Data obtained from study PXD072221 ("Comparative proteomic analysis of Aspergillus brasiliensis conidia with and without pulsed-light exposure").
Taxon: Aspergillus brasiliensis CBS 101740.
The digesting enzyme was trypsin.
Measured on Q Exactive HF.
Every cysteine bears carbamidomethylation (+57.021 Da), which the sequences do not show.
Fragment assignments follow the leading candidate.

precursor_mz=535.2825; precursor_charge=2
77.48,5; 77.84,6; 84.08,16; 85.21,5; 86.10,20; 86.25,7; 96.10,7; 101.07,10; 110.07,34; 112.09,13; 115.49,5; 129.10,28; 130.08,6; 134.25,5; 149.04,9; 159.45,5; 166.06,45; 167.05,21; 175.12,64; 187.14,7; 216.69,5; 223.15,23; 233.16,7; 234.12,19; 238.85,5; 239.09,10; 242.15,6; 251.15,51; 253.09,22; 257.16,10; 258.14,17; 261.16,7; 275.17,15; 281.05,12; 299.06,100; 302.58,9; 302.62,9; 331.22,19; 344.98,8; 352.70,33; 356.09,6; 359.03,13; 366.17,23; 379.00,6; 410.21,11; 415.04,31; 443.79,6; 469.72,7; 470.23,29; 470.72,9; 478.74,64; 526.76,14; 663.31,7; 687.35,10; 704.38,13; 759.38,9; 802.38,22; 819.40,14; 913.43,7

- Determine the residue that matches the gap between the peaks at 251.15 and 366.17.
  With a residue mass of 115.03, aspartate (D) matches the gap of 115.02.

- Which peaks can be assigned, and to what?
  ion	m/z
y1	175.12
y2	331.22
y5	704.38
y5(2+)	352.70
y6	819.40
y6(2+)	410.21
y7(2+)	478.74
b2	251.15
b3	366.17
y5-NH3	687.35
y6-NH3	802.38
y7-NH3(2+)	470.23
a2	223.15
precursor-NH3(2+)	526.76
int HD	253.09
imm L/I	86.10
imm H	110.07
imm R-NH3	112.09

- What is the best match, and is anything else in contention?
  IHDMIERR - very high

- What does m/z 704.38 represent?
  The annotation at m/z 704.38 is y5, which stands for the last 5 residues (MIERR), charge 1+.

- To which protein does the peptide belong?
  RNA helicase (ASPBRDRAFT_378472, A0A1L9UVV3), residues 120 to 127.